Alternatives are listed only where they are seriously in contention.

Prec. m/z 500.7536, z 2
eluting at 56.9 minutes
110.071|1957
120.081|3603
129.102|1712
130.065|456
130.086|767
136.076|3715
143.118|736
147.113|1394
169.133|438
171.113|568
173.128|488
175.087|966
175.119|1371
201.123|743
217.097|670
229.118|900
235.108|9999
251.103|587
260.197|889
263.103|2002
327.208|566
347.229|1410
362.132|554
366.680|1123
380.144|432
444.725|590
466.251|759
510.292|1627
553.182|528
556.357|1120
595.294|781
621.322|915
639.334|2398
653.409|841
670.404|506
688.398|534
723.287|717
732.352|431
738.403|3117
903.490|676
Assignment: DFVEYSLK, 99%
Modifications: none | Precursor mass error: +1.3 ppm | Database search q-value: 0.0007 | Order not fixed by the main ion series: D1-F2
Identified fragments: 147.113 = y1; 260.197 = y2; 347.229 = y3; 510.292 = y4; 639.334 = y5; 738.403 = y6; 263.103 = b2; 129.102 = y1-H2O; 130.086 = y1-NH3; 621.322 = y5-H2O; 235.108 = a2; 173.128 = SL-CO internal; 201.123 = SL internal; 229.118 = VE internal; 251.103 = YS internal; 362.132 = EYS-H2O internal; 380.144 = EYS internal; 120.081 = imm. F; 136.076 = imm. Y

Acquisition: Proteolysis: trypsin. The instrument in this experiment was Orbitrap Exploris 480; ions were fragmented by HCD.